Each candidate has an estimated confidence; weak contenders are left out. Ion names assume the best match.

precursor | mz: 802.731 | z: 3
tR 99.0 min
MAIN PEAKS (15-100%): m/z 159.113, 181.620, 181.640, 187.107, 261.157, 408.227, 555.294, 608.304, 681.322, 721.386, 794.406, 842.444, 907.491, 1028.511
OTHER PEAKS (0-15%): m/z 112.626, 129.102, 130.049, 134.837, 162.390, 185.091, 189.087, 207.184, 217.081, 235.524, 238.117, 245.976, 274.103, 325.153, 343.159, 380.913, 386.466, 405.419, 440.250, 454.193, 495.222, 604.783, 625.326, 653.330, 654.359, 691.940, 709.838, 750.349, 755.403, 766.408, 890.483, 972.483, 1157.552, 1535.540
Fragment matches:
261.157  y2+ +NK
408.227  y3+ +F
555.294  y4+ +F
654.359  y5+ +V
755.403  y6+ +T
842.444  y7+ +S
1028.511  y9+ +GE
1157.552  y10+ +E
750.349  y14++
187.107  b2+ +SV
681.322  b6+
794.406  b7+ +L
907.491  b8+ +I
625.326  b12++
129.102  y1-H2O+
159.113  a2+
653.330  a6+
766.408  a7+
185.091  PS internal
189.087  ST internal
217.081  SE internal
274.103  SEG internal
495.222  LDEH internal
Match: SVLDEHLIPSASEGESTVFFNK - very high, 99%
Mods: none
Calculated mass: 2405.1751 Da
Share of listed intensity explained: 67%
Cleavages seen: 12 of 21
Precursor neutral mass: 2405.171 Da
Cleavage: one end was not made by the enzyme
Residues whose order the peaks leave open: S1-V2, L3-H6, P9-S12, G14-E15, N21-K22

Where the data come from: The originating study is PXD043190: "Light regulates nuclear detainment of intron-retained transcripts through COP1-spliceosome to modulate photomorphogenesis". The sample was taken from Arabidopsis thaliana. Sample conditions: genotype: DCS1 overexpression (YFP tag); treatment: immunoprecipitation bait DCS1 (YFP tag). The proteins underwent trypsin digestion. MS instrument: Orbitrap Fusion | fragmentation: HCD.